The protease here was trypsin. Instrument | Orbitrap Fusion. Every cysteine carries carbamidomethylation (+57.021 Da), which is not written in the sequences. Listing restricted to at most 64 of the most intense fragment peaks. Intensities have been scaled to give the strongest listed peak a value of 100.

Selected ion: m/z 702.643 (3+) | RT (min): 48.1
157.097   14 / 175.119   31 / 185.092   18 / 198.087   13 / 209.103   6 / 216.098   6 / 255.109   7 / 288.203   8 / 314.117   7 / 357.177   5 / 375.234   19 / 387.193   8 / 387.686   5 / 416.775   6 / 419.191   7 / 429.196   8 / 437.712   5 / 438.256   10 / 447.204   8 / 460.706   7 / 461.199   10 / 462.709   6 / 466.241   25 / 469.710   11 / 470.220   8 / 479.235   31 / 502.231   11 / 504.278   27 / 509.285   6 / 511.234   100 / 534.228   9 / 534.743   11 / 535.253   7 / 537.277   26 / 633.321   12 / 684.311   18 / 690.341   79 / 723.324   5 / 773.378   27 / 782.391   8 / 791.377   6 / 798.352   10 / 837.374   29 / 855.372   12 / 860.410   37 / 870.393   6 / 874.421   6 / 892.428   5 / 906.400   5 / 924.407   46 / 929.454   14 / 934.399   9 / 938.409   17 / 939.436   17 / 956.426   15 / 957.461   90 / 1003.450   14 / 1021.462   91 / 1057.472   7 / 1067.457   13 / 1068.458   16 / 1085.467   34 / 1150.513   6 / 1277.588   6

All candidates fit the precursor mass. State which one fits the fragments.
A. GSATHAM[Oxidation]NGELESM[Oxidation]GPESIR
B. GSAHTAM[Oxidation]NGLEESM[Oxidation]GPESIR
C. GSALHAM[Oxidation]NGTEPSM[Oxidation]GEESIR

GSALHAM[Oxidation]NGTEPSM[Oxidation]GEESIR, option C. b and y ions matched in the spectrum: 9 for A, 11 for B and 21 for C.

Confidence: confident
Annotation: y1 +R = 175.119 | y2 +I = 288.203 | y3 +S = 375.234 | y4 +E = 504.278 | y5 +E = 633.321 | y6 +G = 690.341 | y7 +M[Oxidation] = 837.374 | y7(2+) = 419.191 | y8 +S = 924.407 | y8(2+) = 462.709 | y9 +P = 1021.462 | y9(2+) = 511.234 | y10 +E = 1150.513 | b3 +GSA = 216.098 | b5 +LH = 466.241 | b6 +A = 537.277 | b7 +M[Oxidation] = 684.311 | b8 +N = 798.352 | b9 +G = 855.372 | b10 +T = 956.426 | b11 +E = 1085.467 | y7-CH4SO = 773.378 | y7-CH4SO(2+) = 387.193 | y8-CH4SO = 860.410 | y8-H2O = 906.400 | y9-CH4SO = 957.461 | y9-H2O = 1003.450 | y9-CH4SO(2+) = 479.235 | y9-H2O(2+) = 502.231 | b3-H2O = 198.087 | b9-CH4SO = 791.377 | b10-CH4SO = 892.428 | b10-H2O = 938.409 | b10-H2O(2+) = 469.710 | b11-H2O = 1067.457 | b11-H2O(2+) = 534.228 | a6 = 509.285 | a11 = 1057.472 | PS-CO internal = 157.097 | PS internal = 185.092 | HA internal = 209.103 | b11-H2O+i = 1068.458